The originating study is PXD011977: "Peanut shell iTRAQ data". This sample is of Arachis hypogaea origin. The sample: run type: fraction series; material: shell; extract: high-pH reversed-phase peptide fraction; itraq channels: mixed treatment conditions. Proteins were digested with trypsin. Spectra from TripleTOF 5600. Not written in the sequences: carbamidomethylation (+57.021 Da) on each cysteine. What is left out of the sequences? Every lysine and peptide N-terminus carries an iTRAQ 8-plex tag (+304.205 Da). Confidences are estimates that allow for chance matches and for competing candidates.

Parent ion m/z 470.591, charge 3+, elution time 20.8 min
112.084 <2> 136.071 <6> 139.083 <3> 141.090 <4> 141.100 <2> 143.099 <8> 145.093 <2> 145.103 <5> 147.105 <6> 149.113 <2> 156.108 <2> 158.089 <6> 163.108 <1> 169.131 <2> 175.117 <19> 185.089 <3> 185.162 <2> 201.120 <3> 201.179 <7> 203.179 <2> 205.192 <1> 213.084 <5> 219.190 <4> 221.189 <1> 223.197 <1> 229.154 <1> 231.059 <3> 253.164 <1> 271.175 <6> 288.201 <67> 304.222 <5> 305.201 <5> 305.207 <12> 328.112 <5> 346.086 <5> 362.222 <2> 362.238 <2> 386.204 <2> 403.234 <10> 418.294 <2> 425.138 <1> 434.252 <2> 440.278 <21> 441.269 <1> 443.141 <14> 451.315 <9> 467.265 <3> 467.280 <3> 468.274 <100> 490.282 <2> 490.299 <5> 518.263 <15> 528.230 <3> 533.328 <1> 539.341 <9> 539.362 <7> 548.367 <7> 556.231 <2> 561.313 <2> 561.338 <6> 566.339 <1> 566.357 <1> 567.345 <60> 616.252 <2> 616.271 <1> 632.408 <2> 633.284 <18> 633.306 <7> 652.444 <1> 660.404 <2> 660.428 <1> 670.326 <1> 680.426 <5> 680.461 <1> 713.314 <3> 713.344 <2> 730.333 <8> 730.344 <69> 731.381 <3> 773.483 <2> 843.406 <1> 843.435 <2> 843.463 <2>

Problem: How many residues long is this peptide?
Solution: Number of residues: 9.

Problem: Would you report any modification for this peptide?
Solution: No, none.

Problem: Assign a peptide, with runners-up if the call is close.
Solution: YVLPDDDLR (99%)

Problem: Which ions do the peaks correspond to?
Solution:
mz,ion
468.274,b1
288.201,y2
567.345,b2
440.278,a1
175.117,y1
633.284,y5
518.263,y4
443.141,internal-PDDD
403.234,y3
539.341,a2
730.333,y6
271.175,y2-NH3
158.089,y1-NH3
680.426,b3
328.112,internal-PDD
346.086,internal-DDD
231.059,internal-DD
713.314,y6-NH3
843.435,y7
386.204,y3-NH3
616.252,y5-NH3
652.444,a3

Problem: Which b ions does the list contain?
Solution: b1, b2 and b3.

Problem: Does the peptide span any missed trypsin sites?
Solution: Missed sites: 0.